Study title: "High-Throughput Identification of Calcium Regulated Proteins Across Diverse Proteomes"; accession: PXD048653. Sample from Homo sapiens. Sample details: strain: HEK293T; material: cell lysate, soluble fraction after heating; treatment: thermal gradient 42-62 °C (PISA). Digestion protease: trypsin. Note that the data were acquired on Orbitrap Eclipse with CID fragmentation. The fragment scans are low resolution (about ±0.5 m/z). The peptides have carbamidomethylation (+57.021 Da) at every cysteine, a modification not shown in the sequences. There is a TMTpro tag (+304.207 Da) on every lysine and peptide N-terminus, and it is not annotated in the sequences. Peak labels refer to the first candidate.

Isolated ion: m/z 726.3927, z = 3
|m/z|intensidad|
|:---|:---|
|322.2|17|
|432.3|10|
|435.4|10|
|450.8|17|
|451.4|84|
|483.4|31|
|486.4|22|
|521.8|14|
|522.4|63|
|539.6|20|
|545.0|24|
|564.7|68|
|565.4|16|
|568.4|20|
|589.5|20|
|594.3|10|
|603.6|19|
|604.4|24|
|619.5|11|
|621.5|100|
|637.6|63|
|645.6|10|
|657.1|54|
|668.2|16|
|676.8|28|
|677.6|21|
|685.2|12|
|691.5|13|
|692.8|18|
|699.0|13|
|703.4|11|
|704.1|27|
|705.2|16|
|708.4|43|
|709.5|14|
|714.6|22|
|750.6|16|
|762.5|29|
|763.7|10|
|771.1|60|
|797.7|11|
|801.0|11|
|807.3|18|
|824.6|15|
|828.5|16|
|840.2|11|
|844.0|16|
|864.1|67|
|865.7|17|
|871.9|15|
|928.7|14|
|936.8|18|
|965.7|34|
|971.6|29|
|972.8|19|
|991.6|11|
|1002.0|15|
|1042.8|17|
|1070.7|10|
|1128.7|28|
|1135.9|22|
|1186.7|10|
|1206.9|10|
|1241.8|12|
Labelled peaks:
m/z 451.4: y1
m/z 522.4: y2
m/z 637.6: y3
m/z 750.6: y4
m/z 865.7: y5
m/z 936.8: y6
m/z 539.6: b2
m/z 965.7: b6
m/z 483.4: b6^2+
m/z 1128.7: b7
m/z 564.7: b7^2+
m/z 1241.8: b8
m/z 621.5: b8^2+
m/z 657.1: b9^2+
m/z 714.6: b10^2+
m/z 771.1: b11^2+
m/z 828.5: b12^2+
m/z 864.1: b13^2+
Match: AYPEEAYIADLDAK
P(correct): 0.99
Molecular formula: C87[13C]14H155N17[15N]4O31
Calculated monoisotopic mass: 2176.1549 Da
Precursor error: +0.6 ppm
Share of listed intensity explained: 50%
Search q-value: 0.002
From protein: ATP-citrate synthase (ACLY, P53396)
Location: 246-259
Taxon: Homo sapiens
Precursor neutral mass: 2176.156 Da
Peptide ends: one end was not made by the enzyme